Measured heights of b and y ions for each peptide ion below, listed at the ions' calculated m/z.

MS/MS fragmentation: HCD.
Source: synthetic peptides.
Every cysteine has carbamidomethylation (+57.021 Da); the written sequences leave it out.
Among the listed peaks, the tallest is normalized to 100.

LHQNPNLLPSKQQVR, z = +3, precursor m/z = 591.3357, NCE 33
(175.119,7) y1
(251.150,19) b2
(274.187,1) y2
(295.656,1) b5²⁺
(352.677,15) b6²⁺
(373.219,2) y6²⁺
(379.209,6) b3
(402.246,2) y3
(409.219,7) b7²⁺
(421.746,22) y7²⁺
(478.288,5) y8²⁺
(493.252,10) b4
(530.305,6) y4
(640.378,11) y11²⁺
(658.399,4) y5
(697.399,4) y12²⁺
(704.347,22) b6
(745.432,8) y6
(761.428,5) y13²⁺
(817.432,18) b7
(842.484,100) y7
(930.516,4) b8
(955.568,9) y8
(1068.652,1) y9
(1279.748,3) y11

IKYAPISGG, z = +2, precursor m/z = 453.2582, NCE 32
(133.061,100) y2
(220.093,76) y3
(242.186,17) b2
(287.173,12) b5²⁺
(333.177,6) y4
(387.231,8) b7²⁺
(405.250,12) b3
(430.230,52) y5
(476.287,29) b4
(501.267,6) y6
(573.340,33) b5
(686.424,15) b6
(773.456,4) b7
(792.425,12) y8

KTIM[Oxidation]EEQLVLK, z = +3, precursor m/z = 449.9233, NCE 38
(147.113,100) y1
(230.150,10) b2
(245.638,4) b4²⁺
(260.197,84) y2
(343.234,40) b3
(359.265,33) y3
(472.349,26) y4
(490.269,13) b4
(600.408,13) y5
(619.312,17) b5
(729.451,3) y6
(748.355,7) b6
(876.413,6) b7

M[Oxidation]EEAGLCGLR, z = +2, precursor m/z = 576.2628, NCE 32
(175.119,14) y1
(277.085,39) b2
(288.203,2) y2
(338.184,2) y6²⁺
(345.224,18) y3
(406.128,34) b3
(477.165,5) b4
(505.255,38) y4
(534.186,2) b5
(618.339,18) y5
(675.361,80) y6
(746.398,100) y7
(875.440,85) y8
(1004.483,20) y9

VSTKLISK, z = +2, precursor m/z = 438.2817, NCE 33
(147.113,27) y1
(187.108,25) b2
(234.145,46) y2
(294.708,4) y5²⁺
(345.231,19) y6²⁺
(347.229,28) y3
(388.747,88) y7²⁺
(416.250,4) b4
(460.313,43) y4
(529.334,16) b5
(588.408,33) y5
(642.419,8) b6
(689.456,60) y6
(729.451,3) b7
(776.488,100) y7

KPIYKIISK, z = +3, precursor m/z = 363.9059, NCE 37
(147.113,37) y1
(226.155,8) b2
(234.145,100) y2
(339.239,13) b3
(347.229,41) y3
(460.313,17) y4
(502.302,19) b4
(588.408,8) y5
(630.397,3) b5
(751.471,10) y6
(864.555,2) y7